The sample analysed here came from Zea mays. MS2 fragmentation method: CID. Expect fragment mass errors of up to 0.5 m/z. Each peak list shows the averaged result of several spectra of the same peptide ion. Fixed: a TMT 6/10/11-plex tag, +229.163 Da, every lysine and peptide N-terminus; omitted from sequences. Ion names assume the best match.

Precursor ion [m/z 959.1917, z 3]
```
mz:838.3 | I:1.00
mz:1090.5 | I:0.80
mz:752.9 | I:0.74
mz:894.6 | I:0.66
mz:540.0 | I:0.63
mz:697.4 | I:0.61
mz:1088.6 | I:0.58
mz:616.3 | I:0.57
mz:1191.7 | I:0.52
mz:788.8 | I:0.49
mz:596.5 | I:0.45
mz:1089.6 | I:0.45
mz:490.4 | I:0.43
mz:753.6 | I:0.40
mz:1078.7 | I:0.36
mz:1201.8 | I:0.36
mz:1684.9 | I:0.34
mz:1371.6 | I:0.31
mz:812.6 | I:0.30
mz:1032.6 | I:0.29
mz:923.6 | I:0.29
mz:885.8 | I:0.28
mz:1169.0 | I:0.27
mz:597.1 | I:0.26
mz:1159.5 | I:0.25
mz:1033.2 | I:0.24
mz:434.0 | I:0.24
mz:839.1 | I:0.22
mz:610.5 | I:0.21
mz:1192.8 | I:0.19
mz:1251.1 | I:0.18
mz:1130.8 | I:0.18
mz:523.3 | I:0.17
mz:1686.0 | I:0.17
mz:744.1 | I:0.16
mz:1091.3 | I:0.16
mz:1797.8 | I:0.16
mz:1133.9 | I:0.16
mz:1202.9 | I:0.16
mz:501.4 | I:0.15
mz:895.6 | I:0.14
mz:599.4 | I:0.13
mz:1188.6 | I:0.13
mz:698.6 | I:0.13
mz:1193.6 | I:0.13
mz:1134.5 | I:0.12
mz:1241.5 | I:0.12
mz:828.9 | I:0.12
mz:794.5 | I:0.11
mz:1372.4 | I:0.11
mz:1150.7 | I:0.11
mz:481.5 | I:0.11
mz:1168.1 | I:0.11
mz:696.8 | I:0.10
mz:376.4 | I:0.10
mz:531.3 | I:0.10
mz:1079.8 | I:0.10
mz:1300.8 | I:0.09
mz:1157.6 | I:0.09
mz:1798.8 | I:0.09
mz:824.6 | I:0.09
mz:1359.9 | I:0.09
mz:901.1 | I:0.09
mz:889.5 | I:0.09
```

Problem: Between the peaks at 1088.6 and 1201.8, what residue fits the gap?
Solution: The gap is 113.2, which matches leucine or isoleucine (L/I), residue mass 113.1.

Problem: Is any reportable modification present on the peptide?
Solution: No modifications to list.

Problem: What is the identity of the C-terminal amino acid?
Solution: K, that is, lysine.

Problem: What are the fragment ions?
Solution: [(376.4, "y1+"), (434.0, "b5++"), (490.4, "b6++"), (501.4, "b2+"), (523.3, "y2+"), (540.0, "b7++"), (596.5, "b8++"), (599.4, "b3-NH3+"), (610.5, "y3+"), (616.3, "b3+"), (697.4, "y4+"), (698.6, "y4+ isotope"), (744.1, "y11++ or b11-H2O++"), (752.9, "b11++"), (788.8, "b12++"), (794.5, "y12++ or y5-H2O+"), (812.6, "y5+"), (838.3, "b13++"), (885.8, "b14-H2O++"), (894.6, "b14++"), (923.6, "y6-H2O+"), (1032.6, "b16++"), (1078.7, "b7+"), (1079.8, "b7+ isotope"), (1088.6, "y7+"), (1089.6, "y7+ isotope"), (1090.5, "b17++"), (1130.8, "y18++"), (1133.9, "b18++"), (1168.1, "b19-H2O++"), (1188.6, "y19++"), (1191.7, "b8+"), (1192.8, "b8+ isotope"), (1201.8, "y8+"), (1202.9, "y8+ isotope"), (1251.1, "b20++"), (1300.8, "y9+"), (1371.6, "y10+"), (1372.4, "y10+ isotope"), (1684.9, "y13+"), (1686.0, "y13+ isotope"), (1797.8, "y14+"), (1798.8, "y14+ isotope")]

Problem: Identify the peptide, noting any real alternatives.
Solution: RDDHLLVLPTDAVLFEDSSFK (99%)

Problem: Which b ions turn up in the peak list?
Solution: b2, b3, b5, b6, b7, b8, b11, b12, b13, b14, b16, b17, b18 and b20.